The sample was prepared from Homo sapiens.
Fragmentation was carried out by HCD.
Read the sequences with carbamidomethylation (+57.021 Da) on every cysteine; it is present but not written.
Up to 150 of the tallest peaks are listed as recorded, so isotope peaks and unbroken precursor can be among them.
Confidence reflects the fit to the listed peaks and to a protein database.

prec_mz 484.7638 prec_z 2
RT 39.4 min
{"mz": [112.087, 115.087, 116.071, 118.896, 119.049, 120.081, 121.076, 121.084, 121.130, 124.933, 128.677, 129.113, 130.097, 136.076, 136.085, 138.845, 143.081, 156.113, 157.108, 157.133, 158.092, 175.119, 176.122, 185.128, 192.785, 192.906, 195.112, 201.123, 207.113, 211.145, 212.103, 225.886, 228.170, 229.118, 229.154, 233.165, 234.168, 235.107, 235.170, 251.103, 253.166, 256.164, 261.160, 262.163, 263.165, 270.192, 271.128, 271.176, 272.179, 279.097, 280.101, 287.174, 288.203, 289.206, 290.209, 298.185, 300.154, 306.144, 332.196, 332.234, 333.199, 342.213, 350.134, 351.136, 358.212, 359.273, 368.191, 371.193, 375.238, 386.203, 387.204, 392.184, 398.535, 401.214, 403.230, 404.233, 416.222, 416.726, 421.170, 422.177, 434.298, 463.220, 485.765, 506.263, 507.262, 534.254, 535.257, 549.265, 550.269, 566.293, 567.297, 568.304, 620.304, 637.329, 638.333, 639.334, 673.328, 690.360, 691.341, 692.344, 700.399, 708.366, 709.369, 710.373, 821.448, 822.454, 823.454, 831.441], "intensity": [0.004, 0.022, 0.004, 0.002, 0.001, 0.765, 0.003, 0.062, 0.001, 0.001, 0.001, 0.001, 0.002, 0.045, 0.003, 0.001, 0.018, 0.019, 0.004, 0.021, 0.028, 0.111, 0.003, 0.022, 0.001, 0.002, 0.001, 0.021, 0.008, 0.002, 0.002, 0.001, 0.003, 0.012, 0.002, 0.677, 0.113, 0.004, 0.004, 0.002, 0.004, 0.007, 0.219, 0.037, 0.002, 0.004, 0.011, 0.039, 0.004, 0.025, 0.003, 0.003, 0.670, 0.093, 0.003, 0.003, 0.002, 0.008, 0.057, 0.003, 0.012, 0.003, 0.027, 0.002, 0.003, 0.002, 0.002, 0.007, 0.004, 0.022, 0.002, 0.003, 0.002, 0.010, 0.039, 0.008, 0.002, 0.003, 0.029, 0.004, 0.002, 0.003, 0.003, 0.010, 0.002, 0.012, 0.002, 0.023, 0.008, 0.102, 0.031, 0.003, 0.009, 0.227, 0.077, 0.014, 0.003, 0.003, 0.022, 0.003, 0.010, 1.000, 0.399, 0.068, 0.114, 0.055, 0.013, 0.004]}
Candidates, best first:
1) FLAAYDLR (confidence 0.99)
Elemental formula: C46H69N11O12
Monoisotopic mass: 967.5127 Da
Explained intensity: 97%
Cleavages seen: 7 of 7
Protein match: Tubulin-specific chaperone C (TBCC, Q15814)
Protein positions: 104-111
Order taken from the database: none
Assigned peaks: 708.366 (y6), 120.081 (imm. F), 233.165 (a2), 288.203 (y2), 709.369 (y6 isotope), 637.329 (y5), 261.160 (b2), 821.448 (y7), 234.168 (a2 isotope), 175.119 (y1), 566.293 (b5), 289.206 (y2 isotope), 638.333 (y5 isotope), 710.373 (y6 2nd isotope), 121.084 (imm. F isotope), 332.196 (b3), 822.454 (y7 isotope), 136.076 (imm. Y), 403.230 (b4), 271.176 (y2-17), 262.163 (b2 isotope), 567.297 (b5 isotope), 421.170 (internal-AAYD), 158.092 (y1-17), 350.134 (internal-AYD), 279.097 (internal-YD), 549.265 (y4-17), 386.203 (y3-17), 115.087 (internal-AA-28), 185.128 (internal-LA), 691.341 (y6-17), 157.133 (internal-LA-28), 201.123 (internal-DL-28), 143.081 (internal-AA), 639.334 (y5 2nd isotope), 823.454 (y7 2nd isotope), 229.118 (internal-DL), 333.199 (b3 isotope), 620.304 (y5-17), 404.233 (b4 isotope), 207.113 (internal-AY-28), 306.144 (internal-AAY), 550.269 (y4-17 isotope), 256.164 (internal-LAA), 272.179 (y2-17 isotope), 112.087 (imm. R-17), 235.170 (a2 2nd isotope), 422.177 (internal-AAYD isotope), 157.108 (y1-18), 375.238 (a4), 235.107 (internal-AY), 270.192 (y2-18), 176.122 (y1 isotope), 692.344 (y6-17 isotope), 392.184 (internal-YDL), 290.209 (y2 2nd isotope), 568.304 (b5 2nd isotope), 280.101 (internal-YD isotope), 463.220 (internal-AYDL), 690.360 (y6-18), 263.165 (b2 2nd isotope), 351.136 (internal-AYD isotope), 251.103 (internal-YD-28), 387.204 (y3-17 isotope), 129.113 (imm. R)